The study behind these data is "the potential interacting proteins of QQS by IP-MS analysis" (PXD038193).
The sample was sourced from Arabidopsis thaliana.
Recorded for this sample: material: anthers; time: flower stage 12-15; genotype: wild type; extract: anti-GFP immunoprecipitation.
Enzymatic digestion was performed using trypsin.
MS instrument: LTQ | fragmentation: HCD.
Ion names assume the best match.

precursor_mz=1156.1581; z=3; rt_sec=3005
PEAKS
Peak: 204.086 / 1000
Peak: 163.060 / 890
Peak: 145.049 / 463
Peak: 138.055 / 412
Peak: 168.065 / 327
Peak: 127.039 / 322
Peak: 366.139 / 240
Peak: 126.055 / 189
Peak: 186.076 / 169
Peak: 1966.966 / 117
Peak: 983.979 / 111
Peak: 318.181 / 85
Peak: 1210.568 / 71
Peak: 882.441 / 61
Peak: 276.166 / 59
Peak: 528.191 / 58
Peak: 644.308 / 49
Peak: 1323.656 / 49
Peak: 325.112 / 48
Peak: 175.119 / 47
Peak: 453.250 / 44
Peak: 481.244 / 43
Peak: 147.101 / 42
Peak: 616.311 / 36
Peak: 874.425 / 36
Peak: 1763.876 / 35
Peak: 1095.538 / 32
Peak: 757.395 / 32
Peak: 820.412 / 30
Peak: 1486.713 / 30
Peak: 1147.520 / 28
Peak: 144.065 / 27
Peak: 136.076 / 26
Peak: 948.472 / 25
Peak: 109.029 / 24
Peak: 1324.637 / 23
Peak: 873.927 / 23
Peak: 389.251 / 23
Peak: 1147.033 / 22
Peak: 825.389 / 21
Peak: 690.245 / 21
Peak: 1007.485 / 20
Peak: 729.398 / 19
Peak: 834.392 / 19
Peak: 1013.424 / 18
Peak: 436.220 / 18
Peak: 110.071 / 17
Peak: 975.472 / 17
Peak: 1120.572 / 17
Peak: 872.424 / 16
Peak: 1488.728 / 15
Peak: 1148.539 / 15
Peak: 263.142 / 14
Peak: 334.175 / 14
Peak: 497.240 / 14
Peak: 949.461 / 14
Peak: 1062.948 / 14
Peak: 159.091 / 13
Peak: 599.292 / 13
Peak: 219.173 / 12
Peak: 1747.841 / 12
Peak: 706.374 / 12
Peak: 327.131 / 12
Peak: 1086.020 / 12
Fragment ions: 136.08 imm Y, 138.06 ox HexNAc fragment, 144.07 ox HexNAc fragment, 168.07 ox HexNAc-2H2O, 175.12 y1, 186.08 ox HexNAc-H2O, 204.09 ox HexNAc, 276.17 y2, 318.18 b3, 327.13 int(YY), 334.18 int(GLY), 366.14 ox HexHexNAc, 389.25 y3, 453.25 a4, 481.24 b4, 497.24 int(GLYY), 528.19 ox Hex2HexNAc, 616.31 a5, 644.31 b5, 729.40 a6, 757.40 b6, 872.42 b7, 882.44 Y0 2+, 983.98 Y1 2+, 1007.49 y8, 1120.57 y9, 1488.73 b12, 1763.88 Y0, 1966.97 Y1
Proposed peptide: FGLYYIDFQNN(HexNAc2Hex8)LTR [fairly confident, 90%]
PTMs: an N-glycan of composition HexNAc2Hex8 on N11; Monoisotopic mass: 3465.4492 Da; Error: +0.9 ppm; Cleavages seen: 8 of 13